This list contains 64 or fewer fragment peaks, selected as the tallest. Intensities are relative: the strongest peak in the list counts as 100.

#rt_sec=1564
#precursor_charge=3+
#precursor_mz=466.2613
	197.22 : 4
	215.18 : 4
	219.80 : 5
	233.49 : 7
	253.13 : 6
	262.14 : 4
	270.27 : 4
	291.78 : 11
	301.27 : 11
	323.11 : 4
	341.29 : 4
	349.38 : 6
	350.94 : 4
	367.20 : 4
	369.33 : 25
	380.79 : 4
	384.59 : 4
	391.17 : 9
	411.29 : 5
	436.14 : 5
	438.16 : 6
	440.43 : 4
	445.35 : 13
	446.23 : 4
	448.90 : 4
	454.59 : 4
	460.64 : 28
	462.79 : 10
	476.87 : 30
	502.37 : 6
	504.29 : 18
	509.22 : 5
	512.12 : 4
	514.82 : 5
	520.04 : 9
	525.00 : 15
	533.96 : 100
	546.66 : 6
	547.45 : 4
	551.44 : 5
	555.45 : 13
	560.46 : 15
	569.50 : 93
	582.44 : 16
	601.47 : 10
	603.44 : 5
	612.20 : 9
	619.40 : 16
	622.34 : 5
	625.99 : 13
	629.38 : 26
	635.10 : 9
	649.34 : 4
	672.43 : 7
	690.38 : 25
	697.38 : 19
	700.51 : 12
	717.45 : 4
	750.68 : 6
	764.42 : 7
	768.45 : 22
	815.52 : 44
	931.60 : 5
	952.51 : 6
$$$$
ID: LRVPYADHNALK
Estimated probability: 0.99
Formula: C63H101N19O17 | Calculated monoisotopic mass: 1395.7623 Da | Error: -0.2 ppm | Cleavages seen: 10 of 11 | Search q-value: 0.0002 | Stretches of unproven order: L1-R2
Explained peaks:
533.96,b9^2+
569.50,b10^2+
815.52,b7
476.87,b8^2+
460.64,prec-H2O^3+
629.38,b5
369.33,b3
768.45,y7
697.38,y6
582.44,y5
560.46,b10-H2O^2+
525.00,b9-H2O^2+
625.99,b11^2+
445.35,y4
555.45,y10-H2O^2+
700.51,b6
291.78,y5^2+
601.47,a5
349.38,y6^2+
952.51,b8
514.82,y9^2+
931.60,y8
341.29,a3
446.23,y4 isotope
270.27,b2

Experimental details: Sample details: run type: fraction series; organism: Candidatus Nanohaloarchaeum antarcticus with Halorubrum lacusprofundi (enrichment co-culture); material: cells (whole cell protein extract); extract: SDS-PAGE gel slice, in-gel trypsin digest; fraction: gel slice 52-95 kDa. Digestion enzyme: trypsin. Measured on Orbitrap Fusion Lumos. Expect fragment mass errors of up to 0.5 m/z.